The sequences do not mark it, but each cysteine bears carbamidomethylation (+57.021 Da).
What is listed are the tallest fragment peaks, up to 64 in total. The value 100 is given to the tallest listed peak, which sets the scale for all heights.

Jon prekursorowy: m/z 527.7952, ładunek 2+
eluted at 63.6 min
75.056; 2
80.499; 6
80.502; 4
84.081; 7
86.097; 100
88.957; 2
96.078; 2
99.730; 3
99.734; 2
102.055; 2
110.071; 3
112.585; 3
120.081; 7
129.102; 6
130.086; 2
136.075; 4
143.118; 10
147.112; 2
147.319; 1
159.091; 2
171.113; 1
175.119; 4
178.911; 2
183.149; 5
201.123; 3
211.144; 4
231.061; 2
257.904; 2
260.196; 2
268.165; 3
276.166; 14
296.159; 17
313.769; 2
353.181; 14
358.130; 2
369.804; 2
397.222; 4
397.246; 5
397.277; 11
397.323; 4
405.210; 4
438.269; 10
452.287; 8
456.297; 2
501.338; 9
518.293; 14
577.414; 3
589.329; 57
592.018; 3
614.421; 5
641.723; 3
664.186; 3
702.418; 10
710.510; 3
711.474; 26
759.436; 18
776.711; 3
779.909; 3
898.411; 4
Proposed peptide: [Gln->pyro-Glu]-QALGIAIETR
Posterior probability: 99%
PTMs: cyclisation to pyroglutamate on the N-terminus
Matched intensity: 58%
Bonds covered: 7 of 9
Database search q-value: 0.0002
Order not fixed by the main ion series: Q1-L3
Identified fragments:
86.097 L/I immonium
102.055 E immonium
143.118 internal LG-CO
171.113 internal LG
175.119 y1
268.165 a3
276.166 y2
296.159 b3
353.181 b4
405.210 y3
518.293 y4
589.329 y5
702.418 y6
759.436 y7

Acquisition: The sample material stems from Schistosoma mansoni. Sample details: material: esophageal fragment of adult worm; time: adult, 45 days after mouse infection. Cleavage enzyme: trypsin. The instrument used was Q Exactive HF.